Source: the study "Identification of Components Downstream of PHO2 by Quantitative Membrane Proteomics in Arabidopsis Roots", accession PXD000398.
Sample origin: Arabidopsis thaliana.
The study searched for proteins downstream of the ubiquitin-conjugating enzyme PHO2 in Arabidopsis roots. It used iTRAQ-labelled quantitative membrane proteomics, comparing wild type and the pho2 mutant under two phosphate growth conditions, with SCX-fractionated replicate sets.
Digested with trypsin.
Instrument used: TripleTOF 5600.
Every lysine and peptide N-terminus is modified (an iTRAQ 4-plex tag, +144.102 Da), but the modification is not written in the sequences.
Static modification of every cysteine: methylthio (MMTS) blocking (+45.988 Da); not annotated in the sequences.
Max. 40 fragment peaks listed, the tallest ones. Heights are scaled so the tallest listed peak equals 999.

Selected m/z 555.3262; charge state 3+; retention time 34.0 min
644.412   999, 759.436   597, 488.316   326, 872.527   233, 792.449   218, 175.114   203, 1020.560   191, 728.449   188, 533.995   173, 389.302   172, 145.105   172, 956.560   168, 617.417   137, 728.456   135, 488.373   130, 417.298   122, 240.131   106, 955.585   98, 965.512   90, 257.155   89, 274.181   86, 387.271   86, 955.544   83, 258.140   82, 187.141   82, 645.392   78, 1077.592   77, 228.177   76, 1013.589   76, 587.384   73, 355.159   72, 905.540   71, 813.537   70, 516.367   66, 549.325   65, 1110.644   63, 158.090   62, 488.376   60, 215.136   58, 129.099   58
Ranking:
1. KVEM[+15.9949]LDGVTIVR (0.99)
Modifications: oxidation on M4; Calculated mass: 1662.9582 Da; Precursor mass error: -0.9 ppm; Share of listed intensity explained: 64%; Backbone bonds with an ion: 7 of 11; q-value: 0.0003; Residues whose order the peaks leave open: K1-V2, E3-M4, I10-R12
Matched peaks: y1-NH3+ = 158.090; y3+ = 387.271; y4+ = 488.316; a2+ = 488.376; b2+ = 516.367; prec-CH4SO+++ = 533.995; prec-H2O+++ = 549.325; y5+ = 587.384; a3+ = 617.417; y6+ = 644.412; b4-CH4SO+ = 728.456; y7+ = 759.436; b4+ = 792.449; y8+ = 872.527; b5+ = 905.540; b6-CH4SO+ = 956.560; b7-CH4SO+ = 1013.589; b6+ = 1020.560; b7+ = 1077.592